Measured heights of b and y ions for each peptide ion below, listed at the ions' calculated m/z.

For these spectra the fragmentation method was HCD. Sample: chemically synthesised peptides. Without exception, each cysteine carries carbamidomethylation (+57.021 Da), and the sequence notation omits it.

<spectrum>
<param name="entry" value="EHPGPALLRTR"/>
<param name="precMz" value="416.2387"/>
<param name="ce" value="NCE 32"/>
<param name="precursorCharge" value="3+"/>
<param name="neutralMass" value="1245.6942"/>
<peaks>
  <p mz="175.119" I="3" assignment="y1"/>
  <p mz="267.109" I="16" assignment="b2"/>
  <p mz="276.167" I="1" assignment="y2"/>
  <p mz="413.767" I="12" assignment="y7^2+"/>
  <p mz="442.277" I="15" assignment="y8^2+"/>
  <p mz="490.804" I="100" assignment="y9^2+"/>
  <p mz="545.352" I="1" assignment="y4"/>
  <p mz="883.547" I="2" assignment="y8"/>
</peaks>
</spectrum>

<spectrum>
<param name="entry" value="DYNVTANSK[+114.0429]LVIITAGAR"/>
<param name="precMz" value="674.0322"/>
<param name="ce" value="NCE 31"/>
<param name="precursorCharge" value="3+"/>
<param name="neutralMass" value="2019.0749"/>
<peaks>
  <p mz="175.119" I="10" assignment="y1"/>
  <p mz="246.156" I="2" assignment="y2"/>
  <p mz="279.098" I="23" assignment="b2"/>
  <p mz="303.178" I="17" assignment="y3"/>
  <p mz="374.215" I="27" assignment="y4"/>
  <p mz="393.140" I="39" assignment="b3"/>
  <p mz="475.262" I="81" assignment="y5"/>
  <p mz="492.209" I="15" assignment="b4"/>
  <p mz="554.257" I="3" assignment="b9^2+"/>
  <p mz="578.364" I="3" assignment="y10^2+"/>
  <p mz="588.346" I="84" assignment="y6"/>
  <p mz="593.257" I="5" assignment="b5"/>
  <p mz="610.799" I="3" assignment="b10^2+"/>
  <p mz="621.880" I="5" assignment="y11^2+"/>
  <p mz="660.333" I="3" assignment="b11^2+"/>
  <p mz="664.294" I="4" assignment="b6"/>
  <p mz="678.902" I="4" assignment="y12^2+"/>
  <p mz="701.430" I="100" assignment="y7"/>
  <p mz="714.420" I="7" assignment="y13^2+"/>
  <p mz="764.944" I="12" assignment="y14^2+"/>
  <p mz="800.499" I="45" assignment="y8"/>
  <p mz="814.478" I="5" assignment="y15^2+"/>
  <p mz="865.369" I="6" assignment="b8"/>
  <p mz="871.500" I="9" assignment="y16^2+"/>
  <p mz="913.583" I="29" assignment="y9"/>
  <p mz="1107.506" I="5" assignment="b9"/>
  <p mz="1155.721" I="4" assignment="y10"/>
  <p mz="1220.591" I="7" assignment="b10"/>
  <p mz="1242.753" I="4" assignment="y11"/>
  <p mz="1432.743" I="3" assignment="b12"/>
</peaks>
</spectrum>

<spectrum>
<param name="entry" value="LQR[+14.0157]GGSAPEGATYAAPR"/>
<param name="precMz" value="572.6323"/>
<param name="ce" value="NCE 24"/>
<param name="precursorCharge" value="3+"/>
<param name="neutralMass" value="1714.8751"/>
<peaks>
  <p mz="175.119" I="2" assignment="y1"/>
  <p mz="242.150" I="2" assignment="b2"/>
  <p mz="272.172" I="10" assignment="y2"/>
  <p mz="289.158" I="8" assignment="y5^2+"/>
  <p mz="339.682" I="13" assignment="y6^2+"/>
  <p mz="342.693" I="6" assignment="b7^2+"/>
  <p mz="343.209" I="22" assignment="y3"/>
  <p mz="375.201" I="2" assignment="y7^2+"/>
  <p mz="391.219" I="16" assignment="b8^2+"/>
  <p mz="403.711" I="1" assignment="y8^2+"/>
  <p mz="412.267" I="1" assignment="b3"/>
  <p mz="414.246" I="61" assignment="y4"/>
  <p mz="455.741" I="23" assignment="b9^2+"/>
  <p mz="484.251" I="30" assignment="b10^2+"/>
  <p mz="516.759" I="94" assignment="y10^2+"/>
  <p mz="519.770" I="43" assignment="b11^2+"/>
  <p mz="552.278" I="6" assignment="y11^2+"/>
  <p mz="570.294" I="33" assignment="b12^2+"/>
  <p mz="577.309" I="61" assignment="y5"/>
  <p mz="613.342" I="5" assignment="b6"/>
  <p mz="651.826" I="5" assignment="b13^2+"/>
  <p mz="678.357" I="58" assignment="y6"/>
  <p mz="684.379" I="100" assignment="b7"/>
  <p mz="687.344" I="7" assignment="b14^2+"/>
  <p mz="722.863" I="2" assignment="b15^2+"/>
  <p mz="737.873" I="2" assignment="y15^2+"/>
  <p mz="749.394" I="11" assignment="y7"/>
  <p mz="806.416" I="40" assignment="y8"/>
  <p mz="910.474" I="14" assignment="b9"/>
  <p mz="935.458" I="12" assignment="y9"/>
  <p mz="967.496" I="8" assignment="b10"/>
  <p mz="1032.511" I="8" assignment="y10"/>
  <p mz="1038.533" I="15" assignment="b11"/>
  <p mz="1139.580" I="4" assignment="b12"/>
</peaks>
</spectrum>

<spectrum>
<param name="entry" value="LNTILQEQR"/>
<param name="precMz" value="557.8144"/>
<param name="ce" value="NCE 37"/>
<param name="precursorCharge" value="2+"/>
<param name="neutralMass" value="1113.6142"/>
<peaks>
  <p mz="175.119" I="13" assignment="y1"/>
  <p mz="228.134" I="33" assignment="b2"/>
  <p mz="303.178" I="25" assignment="y2"/>
  <p mz="329.182" I="22" assignment="b3"/>
  <p mz="432.220" I="13" assignment="y3"/>
  <p mz="442.266" I="1" assignment="b4"/>
  <p mz="560.279" I="35" assignment="y4"/>
  <p mz="673.363" I="100" assignment="y5"/>
  <p mz="786.447" I="32" assignment="y6"/>
  <p mz="887.495" I="43" assignment="y7"/>
  <p mz="1001.537" I="12" assignment="y8"/>
</peaks>
</spectrum>

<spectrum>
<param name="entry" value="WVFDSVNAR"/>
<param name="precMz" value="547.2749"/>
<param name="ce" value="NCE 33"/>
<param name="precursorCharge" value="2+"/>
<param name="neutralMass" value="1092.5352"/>
<peaks>
  <p mz="175.119" I="4" assignment="y1"/>
  <p mz="246.156" I="2" assignment="y2"/>
  <p mz="286.155" I="10" assignment="b2"/>
  <p mz="360.199" I="4" assignment="y3"/>
  <p mz="459.267" I="5" assignment="y4"/>
  <p mz="546.299" I="33" assignment="y5"/>
  <p mz="661.326" I="23" assignment="y6"/>
  <p mz="808.395" I="100" assignment="y7"/>
  <p mz="907.463" I="19" assignment="y8"/>
</peaks>
</spectrum>

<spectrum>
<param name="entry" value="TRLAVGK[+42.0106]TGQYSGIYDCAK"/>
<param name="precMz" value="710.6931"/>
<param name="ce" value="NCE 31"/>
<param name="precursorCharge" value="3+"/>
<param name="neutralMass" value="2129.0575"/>
<peaks>
  <p mz="147.113" I="19" assignment="y1"/>
  <p mz="247.107" I="3" assignment="y4^2+"/>
  <p mz="378.181" I="25" assignment="y3"/>
  <p mz="384.740" I="7" assignment="b7^2+"/>
  <p mz="435.264" I="17" assignment="b8^2+"/>
  <p mz="442.277" I="14" assignment="b4"/>
  <p mz="463.775" I="4" assignment="b9^2+"/>
  <p mz="493.208" I="29" assignment="y4"/>
  <p mz="527.804" I="13" assignment="b10^2+"/>
  <p mz="541.346" I="46" assignment="b5"/>
  <p mz="598.367" I="18" assignment="b6"/>
  <p mz="609.336" I="11" assignment="b11^2+"/>
  <p mz="656.271" I="59" assignment="y5"/>
  <p mz="768.473" I="60" assignment="b7"/>
  <p mz="769.355" I="10" assignment="y6"/>
  <p mz="826.376" I="68" assignment="y7"/>
  <p mz="869.520" I="26" assignment="b8"/>
  <p mz="913.408" I="100" assignment="y8"/>
  <p mz="926.542" I="27" assignment="b9"/>
  <p mz="1054.600" I="50" assignment="b10"/>
  <p mz="1076.472" I="68" assignment="y9"/>
  <p mz="1217.664" I="5" assignment="b11"/>
  <p mz="1261.552" I="15" assignment="y11"/>
  <p mz="1362.599" I="15" assignment="y12"/>
</peaks>
</spectrum>

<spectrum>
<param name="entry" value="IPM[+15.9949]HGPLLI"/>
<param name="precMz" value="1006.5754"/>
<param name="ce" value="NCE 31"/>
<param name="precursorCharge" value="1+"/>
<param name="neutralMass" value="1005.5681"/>
<peaks>
  <p mz="211.144" I="18" assignment="b2"/>
  <p mz="245.186" I="6" assignment="y2"/>
  <p mz="455.323" I="15" assignment="y4"/>
  <p mz="495.238" I="36" assignment="b4"/>
  <p mz="512.344" I="20" assignment="y5"/>
  <p mz="552.260" I="51" assignment="b5"/>
  <p mz="649.403" I="100" assignment="y6"/>
  <p mz="762.397" I="42" assignment="b7"/>
  <p mz="796.439" I="17" assignment="y7"/>
  <p mz="875.481" I="60" assignment="b8"/>
  <p mz="893.491" I="53" assignment="y8"/>
</peaks>
</spectrum>

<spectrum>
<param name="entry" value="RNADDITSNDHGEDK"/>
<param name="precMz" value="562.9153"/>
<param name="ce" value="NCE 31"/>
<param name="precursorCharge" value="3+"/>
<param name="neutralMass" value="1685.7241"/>
<peaks>
  <p mz="147.113" I="14" assignment="y1"/>
  <p mz="262.140" I="14" assignment="y2"/>
  <p mz="286.625" I="3" assignment="b5^2+"/>
  <p mz="293.135" I="8" assignment="y5^2+"/>
  <p mz="342.188" I="3" assignment="b3"/>
  <p mz="350.648" I="4" assignment="y6^2+"/>
  <p mz="391.182" I="1" assignment="y3"/>
  <p mz="393.691" I="11" assignment="b7^2+"/>
  <p mz="407.670" I="3" assignment="y7^2+"/>
  <p mz="448.204" I="13" assignment="y4"/>
  <p mz="451.186" I="13" assignment="y8^2+"/>
  <p mz="457.215" I="10" assignment="b4"/>
  <p mz="501.710" I="14" assignment="y9^2+"/>
  <p mz="551.742" I="1" assignment="b10^2+"/>
  <p mz="558.252" I="8" assignment="y10^2+"/>
  <p mz="572.242" I="100" assignment="b5"/>
  <p mz="585.263" I="14" assignment="y5"/>
  <p mz="620.271" I="6" assignment="b11^2+"/>
  <p mz="648.782" I="5" assignment="b12^2+"/>
  <p mz="685.326" I="41" assignment="b6"/>
  <p mz="700.290" I="8" assignment="y6"/>
  <p mz="713.303" I="14" assignment="b13^2+"/>
  <p mz="770.817" I="25" assignment="b14^2+"/>
  <p mz="786.374" I="11" assignment="b7"/>
  <p mz="814.333" I="11" assignment="y7"/>
  <p mz="873.406" I="4" assignment="b8"/>
  <p mz="901.365" I="27" assignment="y8"/>
  <p mz="987.449" I="3" assignment="b9"/>
  <p mz="1002.412" I="18" assignment="y9"/>
  <p mz="1102.476" I="9" assignment="b10"/>
</peaks>
</spectrum>

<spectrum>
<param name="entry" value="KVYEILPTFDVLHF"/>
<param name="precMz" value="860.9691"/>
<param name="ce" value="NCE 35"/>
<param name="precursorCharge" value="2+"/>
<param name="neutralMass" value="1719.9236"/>
<peaks>
  <p mz="228.171" I="13" assignment="b2"/>
  <p mz="303.145" I="100" assignment="y2"/>
  <p mz="391.234" I="9" assignment="b3"/>
  <p mz="416.229" I="25" assignment="y3"/>
  <p mz="488.250" I="3" assignment="y8^2+"/>
  <p mz="515.298" I="10" assignment="y4"/>
  <p mz="520.277" I="14" assignment="b4"/>
  <p mz="630.325" I="7" assignment="y5"/>
  <p mz="633.361" I="27" assignment="b5"/>
  <p mz="746.445" I="27" assignment="b6"/>
  <p mz="777.393" I="6" assignment="y6"/>
  <p mz="878.441" I="5" assignment="y7"/>
  <p mz="944.545" I="2" assignment="b8"/>
  <p mz="975.493" I="55" assignment="y8"/>
  <p mz="1088.578" I="18" assignment="y9"/>
  <p mz="1091.614" I="1" assignment="b9"/>
  <p mz="1201.662" I="7" assignment="y10"/>
  <p mz="1206.641" I="8" assignment="b10"/>
  <p mz="1305.709" I="4" assignment="b11"/>
  <p mz="1330.704" I="4" assignment="y11"/>
  <p mz="1418.793" I="3" assignment="b12"/>
  <p mz="1493.767" I="5" assignment="y12"/>
</peaks>
</spectrum>